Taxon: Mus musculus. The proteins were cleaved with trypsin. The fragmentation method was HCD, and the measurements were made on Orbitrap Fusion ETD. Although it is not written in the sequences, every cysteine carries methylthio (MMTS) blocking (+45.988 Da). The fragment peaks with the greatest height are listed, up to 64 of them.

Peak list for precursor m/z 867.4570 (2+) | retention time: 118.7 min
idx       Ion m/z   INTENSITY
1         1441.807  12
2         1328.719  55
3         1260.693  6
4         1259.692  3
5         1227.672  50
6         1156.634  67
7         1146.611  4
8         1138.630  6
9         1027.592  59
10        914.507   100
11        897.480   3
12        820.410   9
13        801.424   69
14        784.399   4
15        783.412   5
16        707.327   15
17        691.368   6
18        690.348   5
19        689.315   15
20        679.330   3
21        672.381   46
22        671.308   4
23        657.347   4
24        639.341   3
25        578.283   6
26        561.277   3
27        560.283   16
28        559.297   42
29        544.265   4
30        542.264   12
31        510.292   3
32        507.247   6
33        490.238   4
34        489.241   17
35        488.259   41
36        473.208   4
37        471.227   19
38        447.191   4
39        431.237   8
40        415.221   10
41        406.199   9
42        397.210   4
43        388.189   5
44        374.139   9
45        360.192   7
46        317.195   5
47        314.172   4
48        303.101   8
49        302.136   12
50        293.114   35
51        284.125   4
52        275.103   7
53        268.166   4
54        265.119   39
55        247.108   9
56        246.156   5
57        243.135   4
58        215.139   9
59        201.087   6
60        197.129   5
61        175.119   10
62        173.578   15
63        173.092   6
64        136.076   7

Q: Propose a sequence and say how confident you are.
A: EYLTAEILELAGNAAR
Confidence in the match: 99%

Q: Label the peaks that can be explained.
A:
m/z 136.076: imm(Y)
m/z 173.092: internal-TA
m/z 175.119: y1+
m/z 197.129: internal-LT-H2O
m/z 201.087: internal-AE
m/z 215.139: internal-LT
m/z 243.135: internal-EI
m/z 246.156: y2+
m/z 265.119: a2+
m/z 275.103: b2-H2O+
m/z 284.125: internal-TAE-H2O
m/z 293.114: b2+
m/z 302.136: internal-TAE
m/z 314.172: internal-AEI
m/z 317.195: y3+
m/z 388.189: b3-H2O+
m/z 406.199: b3+
m/z 415.221: internal-LTAE
m/z 431.237: y4+
m/z 488.259: y5+
m/z 489.241: b4-H2O+
m/z 507.247: b4+
m/z 542.264: y6-NH3+
m/z 559.297: y6+
m/z 578.283: b5+
m/z 672.381: y7+
m/z 679.330: a6+
m/z 689.315: b6-H2O+
m/z 707.327: b6+
m/z 783.412: y8-H2O+
m/z 784.399: y8-NH3+
m/z 801.424: y8+
m/z 820.410: b7+
m/z 897.480: y9-NH3+
m/z 914.507: y9+
m/z 1027.592: y10+
m/z 1138.630: y11-H2O+
m/z 1156.634: y11+
m/z 1227.672: y12+
m/z 1328.719: y13+
m/z 1441.807: y14+